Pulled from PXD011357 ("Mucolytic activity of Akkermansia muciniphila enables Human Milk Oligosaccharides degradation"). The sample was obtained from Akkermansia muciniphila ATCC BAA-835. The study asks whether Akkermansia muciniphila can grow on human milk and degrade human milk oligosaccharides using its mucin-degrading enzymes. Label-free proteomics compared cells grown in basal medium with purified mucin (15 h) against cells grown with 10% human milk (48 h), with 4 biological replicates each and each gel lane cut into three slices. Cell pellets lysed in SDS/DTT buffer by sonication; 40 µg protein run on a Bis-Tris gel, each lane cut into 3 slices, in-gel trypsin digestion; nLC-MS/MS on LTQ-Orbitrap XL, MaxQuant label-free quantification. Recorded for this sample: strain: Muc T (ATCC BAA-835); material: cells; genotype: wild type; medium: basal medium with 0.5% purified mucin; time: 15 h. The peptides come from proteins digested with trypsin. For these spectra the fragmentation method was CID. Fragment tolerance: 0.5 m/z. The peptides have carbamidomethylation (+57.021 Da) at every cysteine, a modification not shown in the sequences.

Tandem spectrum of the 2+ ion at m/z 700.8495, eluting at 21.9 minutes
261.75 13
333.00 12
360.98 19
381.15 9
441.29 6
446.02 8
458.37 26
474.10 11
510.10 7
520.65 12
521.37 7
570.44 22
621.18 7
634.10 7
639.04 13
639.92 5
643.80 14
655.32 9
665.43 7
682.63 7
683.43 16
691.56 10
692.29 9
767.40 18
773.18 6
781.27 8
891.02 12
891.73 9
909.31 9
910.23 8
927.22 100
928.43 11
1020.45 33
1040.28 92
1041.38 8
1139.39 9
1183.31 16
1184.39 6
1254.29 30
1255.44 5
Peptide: GGFVICKEEYAK (0.99)
Modified residues: only the fixed ones; Calculated monoisotopic mass: 1399.6806 Da; Explained intensity: 79%; Source protein: Serine hydroxymethyltransferase (glyA, B2UM06); Location: 382-393; Observed mass: 1399.684 Da
Fragment annotation: 927.22 is y7+, 1040.28 is y8+, 1020.45 is b9+, 1254.29 is b11+, 570.44 is y9++, 360.98 is b4+, 767.40 is y6+, 1183.31 is b10+, 643.80 is y10++, 639.04 is y5+, 261.75 is b3+, 333.00 is a4+, 520.65 is y8++, 891.02 is b8+, 474.10 is b5+, 691.56 is precursor-H2O++, 909.31 is y7-H2O+, 381.15 is y3+, 1139.39 is y9+, 1041.38 is y8+ M+1, 621.18 is y5-H2O+, 634.10 is b6+, 510.10 is y4+, 1184.39 is b10+ M+1, 1255.44 is b11+ M+1, 639.92 is y5+ M+1